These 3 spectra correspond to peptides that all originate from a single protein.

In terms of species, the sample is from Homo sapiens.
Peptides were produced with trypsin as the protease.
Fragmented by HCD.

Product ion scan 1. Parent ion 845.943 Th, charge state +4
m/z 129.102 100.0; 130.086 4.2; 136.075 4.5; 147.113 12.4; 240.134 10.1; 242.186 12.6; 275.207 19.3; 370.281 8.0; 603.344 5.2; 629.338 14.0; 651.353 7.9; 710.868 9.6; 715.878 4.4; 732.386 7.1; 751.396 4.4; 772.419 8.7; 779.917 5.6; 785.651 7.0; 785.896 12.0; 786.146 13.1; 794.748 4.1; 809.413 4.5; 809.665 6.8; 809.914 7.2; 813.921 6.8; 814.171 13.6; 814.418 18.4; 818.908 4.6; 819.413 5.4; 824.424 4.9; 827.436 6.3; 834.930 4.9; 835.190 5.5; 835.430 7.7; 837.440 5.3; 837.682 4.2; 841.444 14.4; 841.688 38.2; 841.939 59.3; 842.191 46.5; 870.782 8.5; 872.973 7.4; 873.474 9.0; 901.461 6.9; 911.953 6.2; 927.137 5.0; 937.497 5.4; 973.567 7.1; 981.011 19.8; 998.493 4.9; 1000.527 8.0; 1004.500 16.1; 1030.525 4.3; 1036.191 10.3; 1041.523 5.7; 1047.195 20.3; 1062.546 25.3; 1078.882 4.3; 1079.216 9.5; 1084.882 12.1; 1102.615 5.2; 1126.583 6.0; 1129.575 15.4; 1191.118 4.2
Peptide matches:
* KLKGTEDEVEKYSESVKEAQEKLEQAEKK [99%]
Fragment matches: y1 +K at 147.113; y2 +K at 275.207; y5 +QAE at 603.344; y6 +E at 732.386; y8 +KL at 973.567; y9 +E at 1102.615; y11(2+) +AQ at 651.353; y12(2+) +E at 715.878; y13(2+) +K at 779.917; y15(2+) +SV at 872.973; y16(2+) +E at 937.497; y17(2+) +S at 981.011; y18(2+) +Y at 1062.546; y19(2+) +K at 1126.583; y19(3+) at 751.396; y20(2+) +E at 1191.118; y21(3+) +V at 827.436; y26(3+) at 1004.500; y27(3+) +K at 1047.195; y27(4+) at 785.651; y28(3+) +L at 1084.882; y28(4+) at 813.921; b2 +KL at 242.186; b3 +K at 370.281; b7 at 772.419; b8 +E at 901.461; b9 +V at 1000.527; b10 +E at 1129.575; b11(2+) +K at 629.338; b12(2+) +Y at 710.868; b14(2+) +SE at 818.908; b16(2+) +SV at 911.953; b27(3+) at 1036.191; b28(3+) +K at 1078.882; y1-H2O at 129.102; y1-NH3 at 130.086; precursor-H2O(4+) at 841.444; precursor-NH3(4+) at 841.688; imm Y at 136.075; y27(4+) iso1 at 785.896; y27(4+) iso2 at 786.146; y28(4+) iso1 at 814.171; y28(4+) iso2 at 814.418; b14(2+) iso1 at 819.413; precursor-NH3(4+) iso1 at 841.939; precursor-NH3(4+) iso2 at 842.191; y15(2+) iso1 at 873.474; b28(3+) iso1 at 1079.216

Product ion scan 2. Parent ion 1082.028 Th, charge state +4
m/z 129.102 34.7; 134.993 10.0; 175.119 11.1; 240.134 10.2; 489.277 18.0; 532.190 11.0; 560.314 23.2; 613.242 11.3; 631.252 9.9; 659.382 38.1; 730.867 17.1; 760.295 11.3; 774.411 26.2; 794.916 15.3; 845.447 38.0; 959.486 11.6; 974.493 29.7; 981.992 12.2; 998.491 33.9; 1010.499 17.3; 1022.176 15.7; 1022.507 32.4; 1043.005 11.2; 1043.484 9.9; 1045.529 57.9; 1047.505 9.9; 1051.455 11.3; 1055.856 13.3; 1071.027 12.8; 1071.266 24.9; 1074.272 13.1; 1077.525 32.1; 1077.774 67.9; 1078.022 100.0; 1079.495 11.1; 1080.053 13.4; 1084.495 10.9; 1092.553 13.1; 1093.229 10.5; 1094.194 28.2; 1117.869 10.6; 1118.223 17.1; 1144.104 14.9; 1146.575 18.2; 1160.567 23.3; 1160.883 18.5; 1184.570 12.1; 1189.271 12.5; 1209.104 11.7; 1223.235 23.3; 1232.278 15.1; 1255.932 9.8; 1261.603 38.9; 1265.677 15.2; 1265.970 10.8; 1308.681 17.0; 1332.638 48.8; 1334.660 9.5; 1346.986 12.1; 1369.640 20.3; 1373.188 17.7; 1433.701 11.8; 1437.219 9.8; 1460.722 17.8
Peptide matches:
* GTEDEVEKYSESVKEAQEKLEQAEKKATDAEADVASLNR [99%]
Fragment matches: y1 +R at 175.119; y4 +SLN at 489.277; y5 +A at 560.314; y6 +V at 659.382; y7 +D at 774.411; y8 +A at 845.447; y9 +E at 974.493; y10 +A at 1045.529; y11 +D at 1160.567; y12 +T at 1261.603; y13 +A at 1332.638; y14 +K at 1460.722; y14(2+) at 730.867; y15(2+) +K at 794.916; y20(2+) at 1080.053; y21(2+) +K at 1144.104; y31(3+) at 1146.575; y32(3+) +K at 1189.271; y33(3+) +E at 1232.278; b5 at 532.190; b6 +V at 631.252; b7 +E at 760.295; b9 +KY at 1051.455; b26(3+) at 998.491; b27(3+) +A at 1022.176; b28(3+) +T at 1055.856; b29(3+) +D at 1094.194; b30(3+) +A at 1117.869; b31(3+) +E at 1160.883; b32(3+) +A at 1184.570; b34(3+) +DV at 1255.932; b6-H2O at 613.242; precursor-H2O(4+) at 1077.525; precursor-NH3(4+) at 1077.774; b27(3+) iso1 at 1022.507; precursor-NH3(4+) iso1 at 1078.022

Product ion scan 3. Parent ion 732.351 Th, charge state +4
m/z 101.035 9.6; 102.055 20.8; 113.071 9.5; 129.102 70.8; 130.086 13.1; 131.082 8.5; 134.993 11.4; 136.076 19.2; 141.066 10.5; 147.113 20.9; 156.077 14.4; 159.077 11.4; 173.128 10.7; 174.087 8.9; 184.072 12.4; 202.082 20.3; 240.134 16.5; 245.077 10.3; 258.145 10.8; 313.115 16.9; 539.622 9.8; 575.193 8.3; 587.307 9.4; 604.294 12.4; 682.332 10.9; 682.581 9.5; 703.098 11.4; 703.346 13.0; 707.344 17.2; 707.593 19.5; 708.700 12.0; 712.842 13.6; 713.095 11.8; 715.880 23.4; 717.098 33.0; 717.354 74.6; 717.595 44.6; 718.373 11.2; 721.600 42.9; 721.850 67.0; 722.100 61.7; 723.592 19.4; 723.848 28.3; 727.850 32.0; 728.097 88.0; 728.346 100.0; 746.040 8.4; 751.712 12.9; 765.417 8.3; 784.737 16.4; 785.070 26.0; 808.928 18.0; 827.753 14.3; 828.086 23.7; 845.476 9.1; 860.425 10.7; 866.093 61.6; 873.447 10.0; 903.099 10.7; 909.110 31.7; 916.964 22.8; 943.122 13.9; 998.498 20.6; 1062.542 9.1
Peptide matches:
* [+43.0058]-GTEDEVEKYSESVKEAQEKLEQAEK [99%]
Fragment matches: y1 +K at 147.113; y5 at 604.294; y7 +KL at 845.476; y10(2+) +AQE at 587.307; y12(2+) +KE at 715.880; y13(2+) +V at 765.417; y14(2+) +S at 808.928; y14(3+) at 539.622; y15(2+) +E at 873.447; y16(2+) +S at 916.964; y17(2+) +Y at 998.498; y18(2+) +K at 1062.542; y18(3+) at 708.700; y19(3+) +E at 751.712; y20(3+) +V at 784.737; y21(3+) +E at 827.753; y22(3+) +D at 866.093; y23(3+) +E at 909.110; y24(4+) +T at 707.344; b1 +[+43.0058]-G at 101.035; b2 +T at 202.082; b5 +EDE at 575.193; y1-H2O at 129.102; y1-NH3 at 130.086; y2-H2O at 258.145; b2-H2O at 184.072; b3-H2O at 313.115; a2 at 174.087; precursor-H2O(4+) at 727.850; precursor-NH3(4+) at 728.097; imm E at 102.055; imm Y at 136.076; y24(4+) iso1 at 707.593; precursor-NH3(4+) iso1 at 728.346; y20(3+) iso1 at 785.070; y21(3+) iso1 at 828.086

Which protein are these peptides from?
Tropomyosin beta chain (TPM2, P07951).

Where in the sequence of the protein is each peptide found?
KLKGTEDEVEKYSESVKEAQEKLEQAEKK (49-77), GTEDEVEKYSESVKEAQEKLEQAEK (52-76), GTEDEVEKYSESVKEAQEKLEQAEKKATDAEADVASLNR (52-90).

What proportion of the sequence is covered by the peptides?
42 of 284 residues; coverage 15%.